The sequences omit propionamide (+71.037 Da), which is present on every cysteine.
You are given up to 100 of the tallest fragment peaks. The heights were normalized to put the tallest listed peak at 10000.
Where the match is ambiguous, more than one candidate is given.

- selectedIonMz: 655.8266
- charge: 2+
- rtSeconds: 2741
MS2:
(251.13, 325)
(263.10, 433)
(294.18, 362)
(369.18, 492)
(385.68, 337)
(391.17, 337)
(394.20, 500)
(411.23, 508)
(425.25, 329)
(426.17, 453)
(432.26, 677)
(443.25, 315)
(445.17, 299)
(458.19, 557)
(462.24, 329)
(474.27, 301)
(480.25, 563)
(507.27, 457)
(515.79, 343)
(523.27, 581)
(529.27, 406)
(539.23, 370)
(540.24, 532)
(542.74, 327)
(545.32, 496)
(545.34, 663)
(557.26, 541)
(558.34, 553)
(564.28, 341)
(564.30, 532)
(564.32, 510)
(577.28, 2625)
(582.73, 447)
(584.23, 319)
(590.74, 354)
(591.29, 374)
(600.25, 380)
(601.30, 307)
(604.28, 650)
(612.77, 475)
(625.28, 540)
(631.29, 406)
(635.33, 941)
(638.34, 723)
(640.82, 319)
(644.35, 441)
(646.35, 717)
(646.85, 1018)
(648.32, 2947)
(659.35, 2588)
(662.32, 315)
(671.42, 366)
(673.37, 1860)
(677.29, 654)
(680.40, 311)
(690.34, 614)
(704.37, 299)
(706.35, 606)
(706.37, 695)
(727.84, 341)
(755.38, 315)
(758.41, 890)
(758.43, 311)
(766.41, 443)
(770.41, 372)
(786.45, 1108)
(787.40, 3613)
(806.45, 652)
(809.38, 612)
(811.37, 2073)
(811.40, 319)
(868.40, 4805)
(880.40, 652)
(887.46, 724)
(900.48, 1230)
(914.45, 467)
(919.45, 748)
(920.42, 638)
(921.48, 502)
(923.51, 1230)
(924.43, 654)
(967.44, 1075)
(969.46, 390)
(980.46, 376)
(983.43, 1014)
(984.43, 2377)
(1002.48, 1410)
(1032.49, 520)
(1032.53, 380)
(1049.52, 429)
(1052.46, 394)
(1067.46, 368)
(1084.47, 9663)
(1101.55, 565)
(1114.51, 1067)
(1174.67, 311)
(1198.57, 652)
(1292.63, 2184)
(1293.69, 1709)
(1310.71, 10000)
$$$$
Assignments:
  425.25 b4-H2O
  443.25 b4
  542.74 y9^2
  577.28 y4
  631.29 y5-NH3
  648.32 y5
  811.37 y6
  868.40 y7
  983.43 y8
  1067.46 y9-NH3
  1084.47 y9
Top hit: LLTDGYACEVR
Match probability: 0.99
Other possibilities: nothing close
Formula: C56H91N15O19S; Calculated mass: 1309.6336 Da; Precursor error: +3.8 ppm; Bonds covered: 6 of 10; Protein: NF-kappa-B-repressing factor (NKRF, O15226); Observed mass: 1309.639 Da

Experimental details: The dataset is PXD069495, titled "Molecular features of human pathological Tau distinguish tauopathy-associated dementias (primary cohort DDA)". This one is from Homo sapiens. Sample conditions: material: cerebral cortex; clinical group: chronic traumatic encephalopathy; extract: sarkosyl-insoluble fraction. Peptides were generated by digestion with trypsin. Analysis was carried out on timsTOF Pro.